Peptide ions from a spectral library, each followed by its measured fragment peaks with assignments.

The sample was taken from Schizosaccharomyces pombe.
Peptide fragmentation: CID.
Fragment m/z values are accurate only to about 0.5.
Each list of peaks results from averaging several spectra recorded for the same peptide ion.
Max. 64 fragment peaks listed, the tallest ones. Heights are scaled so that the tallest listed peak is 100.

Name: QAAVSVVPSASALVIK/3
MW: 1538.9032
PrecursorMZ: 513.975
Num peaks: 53
319.2 1
325.2 1
328.3 6
353.2 3 b4-NH3
359.3 1
410.3 2
411.5 1
428.2 1
434.6 23 y9-H2O++ or y9-NH3++
435.2 1
439.2 1
443.4 100 y9++
446.7 3
455.8 2
472.4 1
484.0 2
492.8 5 y10++
495.2 1
496.2 2
499.5 2
502.3 50
504.4 3
505.3 1
525.9 1
527.3 1
538.3 8 b6-H2O
539.3 2
543.5 1
556.3 11 b6
557.3 3 b6 isotope
577.0 6
577.3 6
586.1 4 y12++
591.3 2 b13++
627.5 1
630.4 5 y6
631.5 2 y6 isotope
637.3 14 b7-H2O
638.3 8
639.4 1
641.2 4
655.3 29 b7
656.4 10 b7 isotope
697.5 3
697.8 3
701.4 1
785.5 3
788.5 1
798.5 3
867.5 5
868.5 3
885.5 18 y9
886.5 9 y9 isotope
Conf.: 99%

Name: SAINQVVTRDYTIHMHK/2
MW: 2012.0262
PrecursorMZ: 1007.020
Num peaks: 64
415.4 8
534.2 9 y4-H2O
552.3 13 y4
665.6 14
666.3 9
672.9 8
748.5 7 y6-H2O
766.5 9 y6
786.2 23
791.1 16
800.2 90 b14++
801.0 18
842.6 10
851.4 8
856.8 8
861.5 8
865.7 60 b15++
874.6 11
911.6 24
912.6 13
920.2 60
921.2 13
925.2 19
925.9 11
928.0 9 y15++
929.5 23 y7
930.6 10 y7 isotope
934.3 64
935.1 11
943.2 80
944.1 17
969.8 10
976.5 9
1044.6 8 y8
1084.6 73 b10
1085.6 38 b10 isotope
1247.6 17 b11
1248.5 9 b11 isotope
1301.6 14 y10
1302.5 9 y10 isotope
1304.7 9
1348.7 21 b12
1349.7 12 b12 isotope
1400.7 9 y11
1401.7 8 y11 isotope
1417.7 18
1418.7 10
1433.8 21
1434.8 18
1443.7 7 b13-H2O
1444.7 14 b13-NH3
1445.7 8 b13-NH3 isotope
1461.7 100 b13
1462.7 65 b13 isotope
1463.7 29
1571.7 9
1598.7 48 b14
1599.8 39 b14 isotope
1600.6 14
1701.9 14
1702.8 11
1712.8 8 b15-NH3
1729.8 59 b15
1730.8 48 b15 isotope
Conf.: 99%